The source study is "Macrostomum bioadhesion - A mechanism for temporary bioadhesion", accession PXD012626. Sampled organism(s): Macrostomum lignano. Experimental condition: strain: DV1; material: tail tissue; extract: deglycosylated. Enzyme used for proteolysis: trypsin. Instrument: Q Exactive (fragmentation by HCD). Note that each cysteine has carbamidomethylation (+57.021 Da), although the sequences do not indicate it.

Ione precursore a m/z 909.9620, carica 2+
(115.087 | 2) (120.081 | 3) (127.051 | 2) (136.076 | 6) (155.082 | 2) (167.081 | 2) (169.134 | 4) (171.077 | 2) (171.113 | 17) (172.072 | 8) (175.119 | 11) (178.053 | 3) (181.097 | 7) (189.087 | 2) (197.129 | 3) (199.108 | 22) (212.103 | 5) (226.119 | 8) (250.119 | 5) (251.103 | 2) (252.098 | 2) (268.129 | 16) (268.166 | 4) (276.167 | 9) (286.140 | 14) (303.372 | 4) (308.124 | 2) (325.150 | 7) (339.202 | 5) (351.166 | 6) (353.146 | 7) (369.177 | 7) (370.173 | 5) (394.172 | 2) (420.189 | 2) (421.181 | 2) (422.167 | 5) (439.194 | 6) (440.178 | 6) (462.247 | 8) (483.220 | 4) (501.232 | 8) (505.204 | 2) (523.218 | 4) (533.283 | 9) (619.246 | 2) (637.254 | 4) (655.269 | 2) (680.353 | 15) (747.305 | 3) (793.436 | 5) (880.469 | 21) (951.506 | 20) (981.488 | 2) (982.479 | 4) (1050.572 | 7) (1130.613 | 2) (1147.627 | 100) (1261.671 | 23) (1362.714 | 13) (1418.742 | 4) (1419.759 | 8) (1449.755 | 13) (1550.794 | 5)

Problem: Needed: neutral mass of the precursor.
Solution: 1817.909 Da, where the mass equals 2 times (m/z − 1.00728).

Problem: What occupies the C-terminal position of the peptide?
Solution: R, arginine.

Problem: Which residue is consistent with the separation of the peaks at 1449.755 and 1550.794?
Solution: The observed gap, 101.039, agrees with the residue mass of threonine (T), 101.048.

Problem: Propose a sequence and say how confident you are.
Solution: GNPTSTNPVASIFAWTR (0.99)

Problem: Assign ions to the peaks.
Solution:
* 120.081 = immonium F
* 169.134 = int(PV-CO)
* 171.077 = int(TS-H2O)
* 171.113 = int(VA)
* 172.072 = b2
* 175.119 = y1
* 181.097 = int(PT-H2O)
* 189.087 = int(TS)
* 197.129 = int(PV)
* 199.108 = int(PT)
* 212.103 = int(NP)
* 252.098 = b3-NH3
* 268.129 = int(PTS-H2O)
* 268.166 = int(PVA)
* 276.167 = y2
* 286.140 = int(PTS)
* 353.146 = b4-NH3
* 370.173 = b4
* 439.194 = b5-H2O
* 440.178 = b5-NH3
* 462.247 = y3
* 501.232 = int(PTSTN)
* 533.283 = y4
* 655.269 = b7-NH3
* 680.353 = y5
* 793.436 = y6
* 880.469 = y7
* 951.506 = y8
* 1050.572 = y9
* 1147.627 = y10
* 1261.671 = y11
* 1362.714 = y12
* 1449.755 = y13
* 1550.794 = y14